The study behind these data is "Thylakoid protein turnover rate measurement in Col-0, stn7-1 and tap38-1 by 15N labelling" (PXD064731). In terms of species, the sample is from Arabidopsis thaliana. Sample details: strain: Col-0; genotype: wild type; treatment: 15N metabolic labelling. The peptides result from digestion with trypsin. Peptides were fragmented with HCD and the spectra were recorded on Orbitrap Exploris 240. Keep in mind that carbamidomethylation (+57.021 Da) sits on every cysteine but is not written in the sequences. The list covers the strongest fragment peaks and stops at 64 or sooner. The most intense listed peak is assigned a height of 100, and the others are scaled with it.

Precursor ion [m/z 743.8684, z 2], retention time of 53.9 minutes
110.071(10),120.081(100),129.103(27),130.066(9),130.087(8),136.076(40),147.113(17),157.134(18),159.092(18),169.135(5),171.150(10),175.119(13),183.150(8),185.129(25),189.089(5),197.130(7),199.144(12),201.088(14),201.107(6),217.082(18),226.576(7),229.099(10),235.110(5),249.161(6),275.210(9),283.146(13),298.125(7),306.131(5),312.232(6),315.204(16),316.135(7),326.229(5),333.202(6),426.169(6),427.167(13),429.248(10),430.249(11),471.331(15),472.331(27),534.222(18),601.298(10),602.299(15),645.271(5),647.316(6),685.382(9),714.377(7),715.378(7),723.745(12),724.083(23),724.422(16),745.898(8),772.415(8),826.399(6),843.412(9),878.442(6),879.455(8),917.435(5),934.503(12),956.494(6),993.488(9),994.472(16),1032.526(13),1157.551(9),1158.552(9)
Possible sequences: {"LAFYDYIGN(+0.98)NPAK": 0.80, "none of these": 0.20}
Peak labels:
m/z 120.081: F immonium
m/z 129.103: y1-H2O
m/z 130.087: y1-NH3
m/z 136.076: Y immonium
m/z 147.113: y1
m/z 157.134: a2
m/z 185.129: b2
m/z 315.204: y3
m/z 426.169: int(FYD)
m/z 429.248: y4
m/z 601.298: y6
m/z 714.377: y7